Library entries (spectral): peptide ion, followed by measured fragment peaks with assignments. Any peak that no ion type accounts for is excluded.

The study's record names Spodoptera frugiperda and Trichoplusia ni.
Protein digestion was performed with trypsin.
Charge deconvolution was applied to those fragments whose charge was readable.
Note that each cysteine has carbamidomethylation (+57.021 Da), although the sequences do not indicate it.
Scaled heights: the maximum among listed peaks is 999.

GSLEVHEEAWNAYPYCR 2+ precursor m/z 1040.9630
	m/z: 387.1869; Int: 184 (b4)
	m/z: 595.2689; Int: 409 (y4)
	m/z: 623.3131; Int: 191 (b6)
	m/z: 798.3507; Int: 264 (y12++)
	m/z: 943.4069; Int: 113 (y7)
	m/z: 1032.4563; Int: 107 (prec-NH3++)
	m/z: 1129.4836; Int: 339 (y8)
	m/z: 1200.5417; Int: 117 (y9)
	m/z: 1329.5723; Int: 526 (y10)
	m/z: 1458.6201; Int: 999 (y11)
	m/z: 1595.6704; Int: 782 (y12)
How sure: 99%

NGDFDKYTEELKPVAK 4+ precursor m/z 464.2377
	m/z: 120.0812; Int: 474 (immonium F)
	m/z: 129.1026; Int: 999 (y1-H2O)
	m/z: 130.0864; Int: 156 (y1-NH3)
	m/z: 136.0760; Int: 480 (immonium Y)
	m/z: 147.1129; Int: 271 (y1)
	m/z: 172.0720; Int: 59 (b2)
	m/z: 200.1398; Int: 121 (y2-H2O)
	m/z: 207.6389; Int: 190 (y4++)
	m/z: 218.1507; Int: 281 (y2)
	m/z: 328.2290; Int: 57 (y6++)
	m/z: 396.2595; Int: 108 (y4-H2O)
	m/z: 414.2718; Int: 978 (y4)
	m/z: 542.3689; Int: 144 (y5)
	m/z: 655.4532; Int: 196 (y6)
	m/z: 766.4816; Int: 328 (y7-H2O)
	m/z: 784.4937; Int: 50 (y7)
	m/z: 895.5266; Int: 389 (y8-H2O)
	m/z: 913.5379; Int: 218 (y8)
	m/z: 1014.5852; Int: 567 (y9)
	m/z: 1177.6490; Int: 406 (y10)
	m/z: 1305.7406; Int: 217 (y11)
	m/z: 1420.7697; Int: 326 (y12)
	m/z: 1567.8372; Int: 577 (y13)
	m/z: 1739.8958; Int: 226 (y15)
How sure: 99%

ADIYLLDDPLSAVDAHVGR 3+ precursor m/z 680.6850
	m/z: 136.0758; Int: 189 (immonium Y)
	m/z: 175.1189; Int: 58 (y1)
	m/z: 183.1500; Int: 108 (internal-PL-CO)
	m/z: 187.0718; Int: 56 (b2)
	m/z: 199.1808; Int: 84 (internal-LL-CO)
	m/z: 201.1231; Int: 44 (internal-LS)
	m/z: 211.1447; Int: 57 (internal-PL)
	m/z: 213.0876; Int: 65 (internal-DP)
	m/z: 227.1766; Int: 40 (internal-LL)
	m/z: 232.1413; Int: 107 (y2)
	m/z: 249.1601; Int: 217 (internal-IY-CO)
	m/z: 272.1614; Int: 42 (a3)
	m/z: 277.1548; Int: 229 (internal-IY)
	m/z: 298.1765; Int: 49 (internal-PLS)
	m/z: 300.1559; Int: 392 (b3)
	m/z: 328.1154; Int: 69 (internal-DDP)
	m/z: 331.2095; Int: 52 (y3)
	m/z: 344.1451; Int: 82 (internal-LDD)
	m/z: 369.2130; Int: 48 (internal-PLSA)
	m/z: 390.2426; Int: 24 (internal-IYL)
	m/z: 392.1809; Int: 25 (internal-DIY)
	m/z: 435.2256; Int: 39 (a4)
	m/z: 441.1989; Int: 77 (internal-LDDP)
	m/z: 456.2352; Int: 114 (y9++)
	m/z: 463.2179; Int: 149 (b4)
	m/z: 468.2711; Int: 117 (y4)
	m/z: 505.2666; Int: 24 (internal-DIYL)
	m/z: 512.7845; Int: 22 (y10++)
	m/z: 539.3058; Int: 270 (y5)
	m/z: 548.3124; Int: 22 (a5)
	m/z: 552.3056; Int: 24 (y11-H2O++)
	m/z: 576.3042; Int: 55 (b5)
	m/z: 618.8253; Int: 86 (y12++)
	m/z: 654.3337; Int: 333 (y6)
	m/z: 732.8788; Int: 134 (y14++)
	m/z: 753.4004; Int: 336 (y7)
	m/z: 824.4378; Int: 435 (y8)
	m/z: 911.4695; Int: 847 (y9)
	m/z: 1024.5503; Int: 198 (y10)
	m/z: 1121.6064; Int: 999 (y11)
	m/z: 1236.6354; Int: 70 (y12)
	m/z: 1351.6639; Int: 306 (y13)
	m/z: 1464.7461; Int: 22 (y14)
	m/z: 1577.8236; Int: 90 (y15)
How sure: 99%

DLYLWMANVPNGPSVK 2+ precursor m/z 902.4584
	m/z: 136.0758; Int: 333 (immonium Y)
	m/z: 147.1124; Int: 13 (y1)
	m/z: 159.0915; Int: 78 (immonium W)
	m/z: 201.1232; Int: 116 (a2)
	m/z: 229.1183; Int: 234 (b2)
	m/z: 249.1609; Int: 27 (internal-LY-CO)
	m/z: 269.1244; Int: 18 (internal-PNG)
	m/z: 272.1733; Int: 15 (internal-LW-CO)
	m/z: 277.1552; Int: 32 (internal-LY)
	m/z: 290.1314; Int: 17 (internal-WM-CO)
	m/z: 300.1701; Int: 32 (internal-LW)
	m/z: 318.1279; Int: 15 (internal-WM)
	m/z: 392.1822; Int: 425 (b3)
	m/z: 430.2652; Int: 75 (y4)
	m/z: 487.2870; Int: 102 (y5)
	m/z: 505.2653; Int: 107 (b4)
	m/z: 552.2748; Int: 39 (internal-PNGPSV)
	m/z: 601.3334; Int: 30 (y6)
	m/z: 663.3471; Int: 24 (a5)
	m/z: 680.3786; Int: 20 (y7-H2O)
	m/z: 681.3592; Int: 99 (y7-NH3)
	m/z: 691.3502; Int: 50 (b5)
	m/z: 698.3834; Int: 999 (y7)
	m/z: 797.4534; Int: 93 (y8)
	m/z: 911.4955; Int: 175 (y9)
	m/z: 982.5318; Int: 366 (y10)
	m/z: 1113.5795; Int: 424 (y11)
	m/z: 1282.6163; Int: 17 (y12-NH3)
	m/z: 1299.6542; Int: 322 (y12)
	m/z: 1412.7218; Int: 27 (y13)
How sure: 99%

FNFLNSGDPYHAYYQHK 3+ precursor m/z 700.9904
	m/z: 120.0810; Int: 767 (immonium F)
	m/z: 129.1023; Int: 89 (y1-H2O)
	m/z: 130.0864; Int: 23 (y1-NH3)
	m/z: 136.0751; Int: 21 (immonium Y)
	m/z: 147.1127; Int: 41 (y1)
	m/z: 202.0816; Int: 35 (internal-NS)
	m/z: 228.1351; Int: 48 (internal-LN)
	m/z: 233.1652; Int: 134 (internal-FL-CO)
	m/z: 234.1239; Int: 174 (a2)
	m/z: 245.0922; Int: 213 (b2-NH3)
	m/z: 261.1589; Int: 33 (internal-FL)
	m/z: 262.1188; Int: 999 (b2)
	m/z: 266.1623; Int: 87 (y2-H2O)
	m/z: 284.1719; Int: 231 (y2)
	m/z: 374.1320; Int: 48 (internal-NSGD)
	m/z: 375.2019; Int: 36 (internal-NFL)
	m/z: 392.1639; Int: 29 (b3-NH3)
	m/z: 394.2212; Int: 28 (y3-H2O)
	m/z: 398.1819; Int: 42 (internal-PYH)
	m/z: 409.1872; Int: 268 (b3)
	m/z: 575.2932; Int: 94 (y4)
	m/z: 595.2812; Int: 40 (y9-NH3++)
	m/z: 738.3577; Int: 162 (y5)
	m/z: 790.3514; Int: 289 (y13++)
	m/z: 809.3959; Int: 360 (y6)
	m/z: 838.3833; Int: 37 (y14-NH3++)
	m/z: 946.4566; Int: 114 (y7)
	m/z: 1109.5189; Int: 46 (y8)
	m/z: 1206.5730; Int: 825 (y9)
	m/z: 1378.6278; Int: 136 (y11)
	m/z: 1465.6479; Int: 240 (y12)
	m/z: 1561.6719; Int: 200 (y13-H2O)
	m/z: 1692.7867; Int: 261 (y14)
	m/z: 1839.8458; Int: 206 (y15)
How sure: 99%